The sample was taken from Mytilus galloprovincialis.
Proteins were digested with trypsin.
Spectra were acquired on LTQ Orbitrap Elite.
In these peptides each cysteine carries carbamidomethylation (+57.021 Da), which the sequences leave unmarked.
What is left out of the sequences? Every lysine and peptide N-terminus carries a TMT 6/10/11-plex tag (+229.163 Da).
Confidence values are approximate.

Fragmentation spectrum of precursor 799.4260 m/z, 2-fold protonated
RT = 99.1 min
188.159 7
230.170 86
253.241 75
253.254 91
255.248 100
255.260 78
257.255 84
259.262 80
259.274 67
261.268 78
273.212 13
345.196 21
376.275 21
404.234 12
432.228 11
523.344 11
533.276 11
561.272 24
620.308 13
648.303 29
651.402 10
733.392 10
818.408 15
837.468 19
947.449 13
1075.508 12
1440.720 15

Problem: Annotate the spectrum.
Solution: {"376.28": "y1", "523.34": "y2", "651.40": "y3", "837.47": "y5", "345.20": "b1", "432.23": "b2", "561.27": "b3", "648.30": "b4", "818.41": "b6", "947.45": "b7", "1075.51": "b8", "404.23": "a2", "533.28": "a3", "620.31": "a4", "230.17": "tag ion"}

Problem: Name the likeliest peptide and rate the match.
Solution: DSESLGEQFK
Match probability: 99%

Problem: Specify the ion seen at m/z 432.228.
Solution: Ion b2 is the peak at m/z 432.228: the first 2 residues (DS), charge 1+.